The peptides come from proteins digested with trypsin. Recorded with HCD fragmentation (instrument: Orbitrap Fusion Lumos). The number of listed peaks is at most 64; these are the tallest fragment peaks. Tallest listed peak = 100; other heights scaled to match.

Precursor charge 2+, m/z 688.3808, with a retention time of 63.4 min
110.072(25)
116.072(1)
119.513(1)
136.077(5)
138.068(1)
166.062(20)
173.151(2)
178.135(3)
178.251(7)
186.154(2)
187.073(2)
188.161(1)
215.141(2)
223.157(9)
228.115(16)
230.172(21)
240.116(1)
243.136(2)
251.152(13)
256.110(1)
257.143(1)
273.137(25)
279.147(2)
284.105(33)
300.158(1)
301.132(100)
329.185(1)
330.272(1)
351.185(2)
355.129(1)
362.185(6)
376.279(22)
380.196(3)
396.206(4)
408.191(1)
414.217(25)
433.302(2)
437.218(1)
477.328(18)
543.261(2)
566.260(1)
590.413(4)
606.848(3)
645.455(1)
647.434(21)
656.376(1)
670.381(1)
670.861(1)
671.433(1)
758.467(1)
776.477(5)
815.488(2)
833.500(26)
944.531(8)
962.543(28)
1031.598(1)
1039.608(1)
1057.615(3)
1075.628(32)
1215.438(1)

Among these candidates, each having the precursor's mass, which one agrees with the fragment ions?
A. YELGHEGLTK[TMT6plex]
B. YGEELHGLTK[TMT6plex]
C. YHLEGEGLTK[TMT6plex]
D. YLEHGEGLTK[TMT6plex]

The answer is YHLEGEGLTK[TMT6plex], option C.

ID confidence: confident, 99%
Marked peaks: immonium H 110.072, immonium Y 136.077, internal EG 187.073, internal LT 215.141, internal HL-CO 223.157, whole tag 230.172, internal LE 243.136, internal HL 251.152, a_2 273.137, internal LEG 300.158, b_2 301.132, internal HLE-H2O 362.185, y_1 376.279, internal HLE 380.196, b_3-H2O 396.206, b_3 414.217, internal HLEG 437.218, y_2 477.328, b_4 543.261, y_3 590.413, y_9^2 606.848, y_4 647.434, y_5-H2O 758.467, y_5 776.477, y_6-H2O 815.488, y_6 833.500, y_7-H2O 944.531, y_7 962.543, y_8-H2O 1057.615, y_8 1075.628